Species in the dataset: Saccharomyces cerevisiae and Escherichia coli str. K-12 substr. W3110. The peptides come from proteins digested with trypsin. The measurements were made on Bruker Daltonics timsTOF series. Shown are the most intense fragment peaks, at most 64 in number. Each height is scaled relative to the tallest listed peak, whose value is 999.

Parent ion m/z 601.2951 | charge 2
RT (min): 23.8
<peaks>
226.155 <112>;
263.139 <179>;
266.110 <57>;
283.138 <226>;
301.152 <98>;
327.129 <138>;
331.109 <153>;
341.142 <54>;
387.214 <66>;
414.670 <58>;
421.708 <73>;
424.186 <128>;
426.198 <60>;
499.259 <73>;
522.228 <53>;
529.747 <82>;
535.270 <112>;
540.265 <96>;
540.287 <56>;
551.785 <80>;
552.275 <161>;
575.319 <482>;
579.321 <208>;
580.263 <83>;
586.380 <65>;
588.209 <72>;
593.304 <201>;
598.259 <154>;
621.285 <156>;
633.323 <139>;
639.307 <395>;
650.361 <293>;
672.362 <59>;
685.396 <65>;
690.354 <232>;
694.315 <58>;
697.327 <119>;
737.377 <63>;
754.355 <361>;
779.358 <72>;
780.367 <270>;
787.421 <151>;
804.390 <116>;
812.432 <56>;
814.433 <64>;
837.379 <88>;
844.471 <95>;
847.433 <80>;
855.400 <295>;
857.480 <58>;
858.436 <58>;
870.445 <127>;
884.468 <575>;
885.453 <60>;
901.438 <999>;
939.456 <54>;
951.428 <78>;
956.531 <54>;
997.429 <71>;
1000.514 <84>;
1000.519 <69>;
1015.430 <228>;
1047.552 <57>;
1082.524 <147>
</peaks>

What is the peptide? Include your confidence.
NSVPNDPKSPF [99%]

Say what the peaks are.
263.139: y2 | 283.138: b3-18 | 301.152: b3 | 327.129: internal-PND | 424.186: internal-PNDP | 426.198: internal-VPND | 535.270: y10-18^2+ | 552.275: internal-PNDPK | 575.319: y5 | 639.307: internal-PNDPKS | 690.354: y6 | 804.390: y7 | 901.438: y8 | 939.456: b9 | 1000.514: y9

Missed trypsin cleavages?
The missed-cleavage count is 1, with no cut after K8.

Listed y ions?
y2, y5, y6, y7, y8 and y9.

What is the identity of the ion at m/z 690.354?
The signal at m/z 690.354 corresponds to y6, namely the last 6 residues (DPKSPF), charge 1+.

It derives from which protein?
Serine hydroxymethyltransferase (glyA, Q8XA55, Escherichia coli), residues 347 to 357.